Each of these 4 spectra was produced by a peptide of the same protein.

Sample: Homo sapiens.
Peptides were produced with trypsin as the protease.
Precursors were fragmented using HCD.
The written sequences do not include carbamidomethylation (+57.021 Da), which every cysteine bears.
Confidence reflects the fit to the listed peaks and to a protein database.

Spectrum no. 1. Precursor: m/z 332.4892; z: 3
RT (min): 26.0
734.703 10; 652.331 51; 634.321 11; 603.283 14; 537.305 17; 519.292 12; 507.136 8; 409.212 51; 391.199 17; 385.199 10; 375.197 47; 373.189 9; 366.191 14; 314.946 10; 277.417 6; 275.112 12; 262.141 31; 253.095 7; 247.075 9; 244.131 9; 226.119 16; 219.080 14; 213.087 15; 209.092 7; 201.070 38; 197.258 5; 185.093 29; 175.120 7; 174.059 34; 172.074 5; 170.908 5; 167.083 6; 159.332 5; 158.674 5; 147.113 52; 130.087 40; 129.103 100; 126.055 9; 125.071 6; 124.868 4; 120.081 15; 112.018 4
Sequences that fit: {"MDPDKFDK": "very strong"}
Ion assignments:
mz,ion
120.081,imm. F
129.103,y1-H2O
130.087,y1-NH3
147.113,y1
185.093,internal DP-CO
213.087,internal DP
219.080,a2
244.131,y2-H2O
247.075,b2
262.141,y2
366.191,y6-H2O(2+)
375.197,y6(2+)
391.199,y3-H2O
409.212,y3
519.292,y4-H2O
537.305,y4
603.283,internal PDKFD
634.321,y5-H2O
652.331,y5

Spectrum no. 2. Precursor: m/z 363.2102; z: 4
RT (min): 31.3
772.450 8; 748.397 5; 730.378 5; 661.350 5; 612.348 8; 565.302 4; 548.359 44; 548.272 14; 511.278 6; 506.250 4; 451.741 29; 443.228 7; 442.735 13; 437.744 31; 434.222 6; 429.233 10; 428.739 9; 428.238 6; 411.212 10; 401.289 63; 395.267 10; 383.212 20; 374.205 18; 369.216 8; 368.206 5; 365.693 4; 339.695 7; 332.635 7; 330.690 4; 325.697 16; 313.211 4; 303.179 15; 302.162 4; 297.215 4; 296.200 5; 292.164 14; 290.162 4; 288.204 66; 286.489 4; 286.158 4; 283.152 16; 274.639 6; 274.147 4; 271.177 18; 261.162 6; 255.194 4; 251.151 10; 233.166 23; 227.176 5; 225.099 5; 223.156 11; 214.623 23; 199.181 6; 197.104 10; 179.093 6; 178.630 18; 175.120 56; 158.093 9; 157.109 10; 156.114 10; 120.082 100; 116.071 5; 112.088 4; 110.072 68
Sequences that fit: {"RRDHISHFILR": "very strong"}
Ion assignments:
mz,ion
110.072,imm. H
112.088,imm. R-NH3
120.082,imm. F
157.109,b2(2+)
158.093,y1-NH3
175.120,y1
197.104,internal SH-CO
199.181,internal IL-CO
214.623,b3(2+)
223.156,internal HI-CO
225.099,internal SH
227.176,internal IL
233.166,internal FI-CO
251.151,internal HI
261.162,internal FI
271.177,y2-NH3
274.147,b4-H2O(2+)
274.639,b4-NH3(2+)
283.152,b4(2+)
288.204,y2
313.211,b2
330.690,b5-H2O(2+)
339.695,b5(2+)
374.205,b6-H2O(2+)
383.212,b6(2+)
401.289,y3
411.212,b3-NH3
428.238,b3
442.735,b7-H2O(2+)
443.228,b7-NH3(2+)
451.741,b7(2+)
548.272,b4-NH3
548.359,y4
565.302,b4
661.350,b5-NH3
772.450,y6

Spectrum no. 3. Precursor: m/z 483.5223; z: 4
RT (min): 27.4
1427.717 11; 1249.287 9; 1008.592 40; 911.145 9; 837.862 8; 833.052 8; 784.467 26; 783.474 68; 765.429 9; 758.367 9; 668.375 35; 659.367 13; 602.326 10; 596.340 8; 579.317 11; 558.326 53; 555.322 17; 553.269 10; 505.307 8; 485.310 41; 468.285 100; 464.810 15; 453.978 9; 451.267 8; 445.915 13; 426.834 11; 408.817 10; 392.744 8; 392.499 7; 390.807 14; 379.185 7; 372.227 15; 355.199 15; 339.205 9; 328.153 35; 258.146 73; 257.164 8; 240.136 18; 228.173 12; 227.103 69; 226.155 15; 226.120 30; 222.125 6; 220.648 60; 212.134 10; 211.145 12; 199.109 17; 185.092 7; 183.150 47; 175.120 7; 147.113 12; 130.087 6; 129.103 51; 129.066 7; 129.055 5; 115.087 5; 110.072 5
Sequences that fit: {"KEPIQPETPQPKPSVQK": "very strong"}
Ion assignments:
mz,ion
129.103,y1-H2O
130.087,y1-NH3
147.113,y1
183.150,internal PI-CO
185.092,internal PS
199.109,internal TP
211.145,internal PI
226.120,internal QP
226.155,internal PK
227.103,internal EP
240.136,b2-H2O
257.164,y2-H2O
258.146,b2
328.153,internal PET
339.205,internal PIQ
355.199,b3
445.915,y12(3+)
451.267,internal PQPK
468.285,b4
555.322,y10(2+)
558.326,y5
579.317,b5-NH3
596.340,b5
659.367,y12-H2O(2+)
668.375,y12(2+)
783.474,y7
1008.592,y9

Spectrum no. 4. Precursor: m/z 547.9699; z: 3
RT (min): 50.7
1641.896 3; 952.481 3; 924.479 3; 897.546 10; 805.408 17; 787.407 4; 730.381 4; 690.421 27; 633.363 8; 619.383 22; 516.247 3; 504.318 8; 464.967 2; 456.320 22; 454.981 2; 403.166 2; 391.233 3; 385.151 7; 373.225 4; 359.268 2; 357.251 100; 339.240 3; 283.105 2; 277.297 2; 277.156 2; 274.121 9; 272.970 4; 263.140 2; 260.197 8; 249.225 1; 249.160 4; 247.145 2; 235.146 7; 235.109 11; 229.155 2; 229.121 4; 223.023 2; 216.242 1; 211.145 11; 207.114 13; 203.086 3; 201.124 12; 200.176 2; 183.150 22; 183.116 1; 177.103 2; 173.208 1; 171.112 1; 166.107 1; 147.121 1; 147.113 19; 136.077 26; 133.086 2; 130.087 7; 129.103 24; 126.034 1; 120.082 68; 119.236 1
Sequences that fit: {"KVYLEDGFAYVPLK": "very strong"}
Ion assignments:
mz,ion
120.082,imm. F
129.103,y1-H2O
130.087,y1-NH3
136.077,imm. Y
147.113,y1
200.176,a2
207.114,internal AY-CO
211.145,b2-NH3
235.109,internal AY
235.146,internal VY-CO
249.160,internal YL-CO
260.197,y2
263.140,internal VY
277.156,internal YL
339.240,y3-H2O
357.251,y3
373.225,b3-H2O
391.233,b3
456.320,y4
504.318,b4
619.383,y5
633.363,b5
690.421,y6
730.381,b6-H2O
787.407,b7-H2O
805.408,b7
924.479,a8
952.481,b8
1641.896,precursor

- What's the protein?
  DNA primase large subunit (PRIM2, P49643).

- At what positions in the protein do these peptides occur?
  RRDHISHFILR (97-107), KVYLEDGFAYVPLK (199-212), MDPDKFDK (336-343), KEPIQPETPQPKPSVQK (463-479).

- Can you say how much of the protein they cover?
  The covered part amounts to 50 of 509 residues (10%).